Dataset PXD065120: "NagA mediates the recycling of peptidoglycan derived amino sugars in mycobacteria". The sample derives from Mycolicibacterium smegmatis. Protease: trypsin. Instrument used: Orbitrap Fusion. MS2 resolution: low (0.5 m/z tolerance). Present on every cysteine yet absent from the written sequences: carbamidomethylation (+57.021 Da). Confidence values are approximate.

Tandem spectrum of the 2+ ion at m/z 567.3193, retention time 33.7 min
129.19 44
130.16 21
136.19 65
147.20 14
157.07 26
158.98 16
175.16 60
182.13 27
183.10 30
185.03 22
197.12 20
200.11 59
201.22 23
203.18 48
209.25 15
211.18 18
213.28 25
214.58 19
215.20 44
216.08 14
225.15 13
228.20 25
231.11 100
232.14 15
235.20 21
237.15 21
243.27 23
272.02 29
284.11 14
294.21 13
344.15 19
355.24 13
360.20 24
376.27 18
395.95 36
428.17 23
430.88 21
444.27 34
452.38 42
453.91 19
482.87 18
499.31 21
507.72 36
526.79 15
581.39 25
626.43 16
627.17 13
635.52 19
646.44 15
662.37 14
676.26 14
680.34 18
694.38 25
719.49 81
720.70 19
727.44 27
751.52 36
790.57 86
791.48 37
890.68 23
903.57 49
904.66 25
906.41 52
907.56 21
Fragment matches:
b2 231.11
y7 790.57
y6 719.49
imm(Y) 136.19
y1 175.16
y8 903.57
a2 203.18
y8++ 452.38
y7 isotope 791.48
y7++ 395.95
y8 isotope 904.66
y6++ 360.20
y4 499.31
b3 344.15
y5 662.37
Peptide call: TEIAGYKVPR
Assignment confidence: 99%
Molecular formula: C51H84N14O15
Error: -0.0 ppm
Intensity explained: 38%
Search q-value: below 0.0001
Protein match: Medium/long-chain-fatty-acid--CoA/3-oxocholest-4-en-26-oate--CoA ligase (fadD19, A0R4Q2)
Taxon: Mycolicibacterium smegmatis
Observed mass: 1132.624 Da